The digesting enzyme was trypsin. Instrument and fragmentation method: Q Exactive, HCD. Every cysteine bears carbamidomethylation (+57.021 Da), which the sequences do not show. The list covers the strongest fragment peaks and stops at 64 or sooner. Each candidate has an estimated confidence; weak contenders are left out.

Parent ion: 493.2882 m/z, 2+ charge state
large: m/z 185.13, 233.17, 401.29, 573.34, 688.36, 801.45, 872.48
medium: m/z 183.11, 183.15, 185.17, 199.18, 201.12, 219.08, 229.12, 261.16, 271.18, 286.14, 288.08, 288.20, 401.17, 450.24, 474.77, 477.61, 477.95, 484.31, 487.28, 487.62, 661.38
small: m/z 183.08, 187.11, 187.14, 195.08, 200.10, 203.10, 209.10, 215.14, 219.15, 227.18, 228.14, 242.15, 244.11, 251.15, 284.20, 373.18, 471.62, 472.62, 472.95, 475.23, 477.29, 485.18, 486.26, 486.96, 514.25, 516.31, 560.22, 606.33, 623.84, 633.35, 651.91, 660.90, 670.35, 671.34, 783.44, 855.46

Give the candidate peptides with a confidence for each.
{"LALDGDLIR": 0.99}

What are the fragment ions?
288.20 y2, 401.29 y3, 516.31 y4, 573.34 y5, 688.36 y6, 801.45 y7, 872.48 y8, 185.13 b2, 271.18 y2-NH3, 670.35 y6-H2O, 671.34 y6-NH3, 783.44 y7-H2O, 855.46 y8-NH3, 199.18 int. LI-CO, 201.12 int. LD-CO, 227.18 int. LI, 229.12 int. LD, 286.14 int. LDG, 288.08 int. DGD